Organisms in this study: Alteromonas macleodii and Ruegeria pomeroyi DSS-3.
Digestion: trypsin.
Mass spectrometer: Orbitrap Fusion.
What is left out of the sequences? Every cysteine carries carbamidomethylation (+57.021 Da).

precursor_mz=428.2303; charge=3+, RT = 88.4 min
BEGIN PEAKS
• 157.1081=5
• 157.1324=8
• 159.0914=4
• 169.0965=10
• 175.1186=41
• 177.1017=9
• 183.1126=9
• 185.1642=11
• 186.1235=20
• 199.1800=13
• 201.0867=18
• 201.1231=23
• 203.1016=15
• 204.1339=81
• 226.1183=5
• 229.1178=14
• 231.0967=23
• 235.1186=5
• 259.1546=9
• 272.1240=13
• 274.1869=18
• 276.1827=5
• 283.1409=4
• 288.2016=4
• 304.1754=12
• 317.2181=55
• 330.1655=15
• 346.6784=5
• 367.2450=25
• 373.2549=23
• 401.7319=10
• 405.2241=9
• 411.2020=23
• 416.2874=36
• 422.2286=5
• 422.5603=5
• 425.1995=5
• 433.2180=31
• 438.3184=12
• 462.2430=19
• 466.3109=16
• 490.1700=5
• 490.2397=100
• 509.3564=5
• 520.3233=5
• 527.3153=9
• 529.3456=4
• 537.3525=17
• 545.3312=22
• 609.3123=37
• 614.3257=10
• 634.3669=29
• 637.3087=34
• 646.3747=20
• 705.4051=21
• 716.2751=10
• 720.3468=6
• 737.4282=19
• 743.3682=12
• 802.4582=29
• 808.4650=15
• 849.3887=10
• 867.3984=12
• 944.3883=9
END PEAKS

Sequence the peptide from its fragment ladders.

For the precursor at m/z 428.2303 in charge state 3+, the neutral mass is 1281.669 Da.

y ions, from the C-terminus, starting at water plus a proton (19.018):
y2 204.1339: +185.1161 = a gap that fits G + K (order open)
y3 317.2181: +113.0842 = L/I
y4 416.2874: +99.0693 = V
y5 545.3312: +129.0438 = E
y6 646.3747: +101.0435 = T
Intact peptide (MH+) less the final y ion: 636.30 = a gap of unknown composition

For the b series, read from the N-terminus and start from a proton (1.007):
b2 304.1754: +303.1681 = a gap that fits F + R (order open)
b3 433.2180: +129.0426 = E
b4 490.2397: +57.0217 = G
b5 637.3087: +147.0690 = F
b7 867.3984: +230.0897 = a gap that fits E + T, or M + V (order open)

Combined: {303.1681}EGFTEVL{185.1161}. These steps give only the mass of each gap. Any L could be I.

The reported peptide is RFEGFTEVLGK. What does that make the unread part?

RF accounts for the 303.1681 gap (calc. 303.170).
GK accounts for the 185.1161 gap (calc. 185.116).
The whole peptide comes to 1281.672 Da, against 1281.669 measured.

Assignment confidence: 0.99
Ion assignments: 186.12 -> y2-H2O; 201.12 -> internal-EV-CO; 203.10 -> internal-TE-CO; 204.13 -> y2; 229.12 -> internal-EV; 231.10 -> internal-TE; 276.18 -> a2; 304.18 -> b2; 317.22 -> y3; 330.17 -> internal-TEV; 405.22 -> a3; 416.29 -> y4; 422.23 -> p-H2O³⁺; 422.56 -> p-H2O³⁺ M+1; 425.20 -> b7-H2O²⁺; 433.22 -> b3; 462.24 -> a4; 490.24 -> b4; 527.32 -> y5-H2O; 545.33 -> y5; 609.31 -> a5; 637.31 -> b5; 646.37 -> y6; 720.35 -> b6-H2O; 849.39 -> b7-H2O; 867.40 -> b7